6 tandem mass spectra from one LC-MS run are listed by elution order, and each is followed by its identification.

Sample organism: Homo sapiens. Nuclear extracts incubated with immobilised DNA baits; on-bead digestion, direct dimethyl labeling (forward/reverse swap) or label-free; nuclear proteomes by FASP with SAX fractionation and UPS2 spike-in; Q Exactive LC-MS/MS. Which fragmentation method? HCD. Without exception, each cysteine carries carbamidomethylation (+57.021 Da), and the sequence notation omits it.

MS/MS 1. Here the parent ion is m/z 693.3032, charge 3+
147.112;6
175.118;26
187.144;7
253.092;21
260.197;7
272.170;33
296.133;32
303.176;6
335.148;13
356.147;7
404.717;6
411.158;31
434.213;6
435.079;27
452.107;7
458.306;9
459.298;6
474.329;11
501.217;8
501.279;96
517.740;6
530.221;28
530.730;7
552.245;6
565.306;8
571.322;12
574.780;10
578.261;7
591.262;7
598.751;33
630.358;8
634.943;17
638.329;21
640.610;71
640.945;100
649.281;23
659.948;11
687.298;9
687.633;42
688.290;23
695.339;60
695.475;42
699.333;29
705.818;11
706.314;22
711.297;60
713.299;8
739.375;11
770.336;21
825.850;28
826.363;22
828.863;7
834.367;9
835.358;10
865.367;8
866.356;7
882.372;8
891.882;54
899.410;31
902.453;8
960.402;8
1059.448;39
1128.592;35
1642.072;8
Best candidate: TGHDQELTHCCTHPTQR (prob. 99%)
Mods: only the fixed ones
Bond coverage: 14 of 16
Stretches of unproven order: T1-G2, P14-T15
Marked peaks: y15+++ isotope 640.945, y4+ 501.279, y15+++ 640.610, y14++ 891.882, precursor-NH3+++ 687.633, y8+ 1059.448, y9++ 598.751, b3+ 296.133, b4+ 411.158, y7+ 899.410, y8++ 530.221, y13-NH3++ 825.850, y1+ 175.118, y10++ 649.281, HD internal 253.092, y12++ 770.336, y5+ 638.329, y11++ 705.818, y6+ 739.375, precursor-H2O+++ 687.298, y13++ 834.367, y7-NH3+ 882.372, b9-H2O++ 501.217, b8-NH3+ 865.367, y15++ 960.402, y2+ 303.176

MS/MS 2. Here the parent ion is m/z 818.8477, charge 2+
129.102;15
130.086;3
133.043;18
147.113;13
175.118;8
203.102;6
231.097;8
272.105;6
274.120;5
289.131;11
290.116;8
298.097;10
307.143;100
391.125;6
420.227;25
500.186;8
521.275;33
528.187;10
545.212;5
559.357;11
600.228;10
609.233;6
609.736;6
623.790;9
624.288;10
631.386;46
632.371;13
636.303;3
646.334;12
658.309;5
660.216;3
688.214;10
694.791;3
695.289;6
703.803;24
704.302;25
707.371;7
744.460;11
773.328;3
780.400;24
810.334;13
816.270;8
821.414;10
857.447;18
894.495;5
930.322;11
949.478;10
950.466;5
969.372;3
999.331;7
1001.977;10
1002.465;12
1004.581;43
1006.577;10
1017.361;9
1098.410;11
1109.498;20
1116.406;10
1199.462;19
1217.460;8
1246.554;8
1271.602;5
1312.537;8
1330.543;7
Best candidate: TECHCQNSVTICK (prob. 99%)
Mods: only the fixed ones
Bond coverage: 11 of 12
Stretches of unproven order: T1-E2
Marked peaks: y2+ 307.143, y4+ 521.275, y11++ isotope 704.302, y3+ 420.227, y11++ 703.803, y9+ 1109.498, b10-H2O+ 1199.462, Imm-C(cam) 133.043, y1-H2O+ 129.102, precursor-NH3++ 810.334, y1+ 147.113, b7+ 930.322, y2-H2O+ 289.131, b9-H2O+ 1098.410, y7+ 821.414, y8+ 949.478, b10-H2O++ 600.228, b4+ 528.187, CH internal 298.097, y10++ isotope 624.288, b9+ 1116.406, b5+ 688.214, y10++ 623.790, b8+ 1017.361, b6+ 816.270, y2-NH3+ 290.116, y10+ 1246.554, b11-H2O+ 1312.537, b10+ 1217.460, b2+ 231.097, b11+ 1330.543, y6+ 707.371, b8-H2O+ 999.331, y11-NH3++ 695.289, a2+ 203.102, b10++ isotope 609.736, b3+ 391.125, b10++ 609.233, IC internal 274.120, y1-NH3+ 130.086, y11-H2O++ 694.791, a5+ 660.216

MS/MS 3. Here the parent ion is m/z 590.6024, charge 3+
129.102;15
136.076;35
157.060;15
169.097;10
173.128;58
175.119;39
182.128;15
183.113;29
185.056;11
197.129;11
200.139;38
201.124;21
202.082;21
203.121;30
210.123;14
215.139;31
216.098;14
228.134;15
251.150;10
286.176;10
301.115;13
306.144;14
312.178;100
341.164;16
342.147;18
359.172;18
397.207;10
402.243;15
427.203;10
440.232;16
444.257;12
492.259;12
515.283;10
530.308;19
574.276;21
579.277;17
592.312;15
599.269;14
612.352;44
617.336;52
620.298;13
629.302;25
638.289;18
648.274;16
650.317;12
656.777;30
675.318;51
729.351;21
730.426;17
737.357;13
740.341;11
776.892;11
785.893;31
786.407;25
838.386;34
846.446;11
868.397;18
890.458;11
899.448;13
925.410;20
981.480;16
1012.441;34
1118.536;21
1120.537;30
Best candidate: QVMVN(deam)GQSSYTFDHR (prob. 98%)
Mods: deamidation on N5
Bond coverage: 12 of 14
Stretches of unproven order: Q1-V2, G6-Q7
Marked peaks: y2+ 312.178, y5+ 675.318, y1+ 175.119, a2+ 200.139, Imm-Y 136.076, y8+ 1012.441, y6+ 838.386, y11++ 656.777, y4+ 574.276, y7+ 925.410, b3+ 359.172, b3-NH3+ 342.147, y11-NH3++ 648.274, b3-H2O+ 341.164, b4-H2O+ 440.232, b2+ 228.134, y10++ 599.269, b2-H2O+ 210.123, N(deam)GQ internal 301.115, b7-H2O+ 740.341, y3+ 427.203

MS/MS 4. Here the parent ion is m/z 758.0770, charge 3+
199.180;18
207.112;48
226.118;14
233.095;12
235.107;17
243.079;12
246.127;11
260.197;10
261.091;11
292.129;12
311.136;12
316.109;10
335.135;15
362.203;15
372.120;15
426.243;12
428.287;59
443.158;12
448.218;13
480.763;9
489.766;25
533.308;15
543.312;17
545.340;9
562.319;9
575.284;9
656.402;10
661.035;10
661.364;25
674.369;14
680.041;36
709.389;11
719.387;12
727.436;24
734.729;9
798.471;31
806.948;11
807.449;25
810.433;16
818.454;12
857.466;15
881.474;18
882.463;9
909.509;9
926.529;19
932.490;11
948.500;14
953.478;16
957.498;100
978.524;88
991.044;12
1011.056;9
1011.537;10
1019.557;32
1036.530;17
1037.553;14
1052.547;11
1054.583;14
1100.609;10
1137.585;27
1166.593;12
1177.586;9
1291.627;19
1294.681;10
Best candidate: AYGPGLTHGVVNKPATFTVNTK (prob. 99%)
Mods: none
Bond coverage: 13 of 21
Stretches of unproven order: A1-Y2, P4-L6, H8-V10, T18-V19, N20-K22
Marked peaks: y9+ 978.524, a2+ 207.112, y20+++ 680.041, y20++ 1019.557, y9++ 489.766, y8+ 881.474, b2+ 235.107, y7+ 810.433, b10+ 953.478, y16++ 857.466, y3+ 362.203, b12+ 1166.593, b3+ 292.129, y19++ 991.044, y6+ 709.389, b11+ 1052.547, y15++ 806.948, y19+++ 661.035, b13+ 1294.681, y5+ 562.319, y9-H2O++ 480.763, b12-NH3++ 575.284

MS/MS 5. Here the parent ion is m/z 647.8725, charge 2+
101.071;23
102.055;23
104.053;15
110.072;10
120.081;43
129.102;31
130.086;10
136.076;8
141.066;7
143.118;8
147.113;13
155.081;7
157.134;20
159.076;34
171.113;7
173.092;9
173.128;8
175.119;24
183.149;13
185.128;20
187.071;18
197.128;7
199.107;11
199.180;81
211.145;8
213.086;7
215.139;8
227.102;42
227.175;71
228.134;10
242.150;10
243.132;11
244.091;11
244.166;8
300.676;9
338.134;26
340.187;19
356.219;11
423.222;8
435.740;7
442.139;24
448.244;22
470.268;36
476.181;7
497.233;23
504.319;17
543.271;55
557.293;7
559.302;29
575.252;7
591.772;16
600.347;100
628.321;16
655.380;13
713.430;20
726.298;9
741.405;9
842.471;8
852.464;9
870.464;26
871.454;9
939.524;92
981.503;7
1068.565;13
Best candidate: LLEPELPGSALR (prob. 99%)
Mods: none
Bond coverage: 6 of 11
Stretches of unproven order: P7-L11
Marked peaks: y6+ 600.347, y9+ 939.524, a2+ 199.180, b2+ 227.175, y9++ 470.268, y1+ 175.119, Imm-E 102.055, y7+ 713.430, LEP internal 340.187, y10+ 1068.565, b3+ 356.219, y6++ 300.676, y8+ 842.471

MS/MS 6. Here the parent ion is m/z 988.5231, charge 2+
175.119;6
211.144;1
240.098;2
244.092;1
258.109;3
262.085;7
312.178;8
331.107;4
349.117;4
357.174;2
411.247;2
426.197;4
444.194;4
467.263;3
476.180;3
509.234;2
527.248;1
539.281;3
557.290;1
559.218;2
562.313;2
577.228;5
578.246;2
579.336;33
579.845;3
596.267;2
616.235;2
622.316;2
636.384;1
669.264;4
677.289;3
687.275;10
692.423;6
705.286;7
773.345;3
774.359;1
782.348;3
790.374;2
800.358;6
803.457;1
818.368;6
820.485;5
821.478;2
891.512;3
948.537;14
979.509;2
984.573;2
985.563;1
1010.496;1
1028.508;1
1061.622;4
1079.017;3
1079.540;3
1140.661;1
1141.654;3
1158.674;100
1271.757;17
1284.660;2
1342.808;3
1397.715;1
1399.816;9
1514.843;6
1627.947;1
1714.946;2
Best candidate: TCSLDGALPLGAQIPAVHR (prob. 99%)
Mods: only the fixed ones
Bond coverage: 15 of 18
Stretches of unproven order: T1-C2, G6-A7, P15-A16
Marked peaks: y11+ 1158.674, y5+ 579.336, y12+ 1271.757, y9+ 948.537, b7-H2O+ 687.275, y14+ 1399.816, y2+ 312.178, b7+ 705.286, b2+ 262.085, b8+ 818.368, y15+ 1514.843, y1+ 175.119, b8-H2O+ 800.358, y6+ 692.423, y7+ 820.485, b5+ 577.228, y10+ 1061.622, b3-H2O+ 331.107, b4-H2O+ 444.194, b3+ 349.117, y8+ 891.512, y11++ 579.845, y11-NH3+ 1141.654, CSLD internal 476.180, PLGAQ internal 467.263, a7+ 677.289, a8+ 790.374, y5-NH3+ 562.313, b6-H2O+ 616.235, y3+ 411.247, LDGA internal 357.174, precursor-H2O++ 979.509, b5-H2O+ 559.218, y17+ 1714.946, DGA internal 244.092, y12++ 636.384, b10-H2O+ 1010.496, y7-NH3+ 803.457, b14+ 1397.715, b10+ 1028.508, LP internal 211.144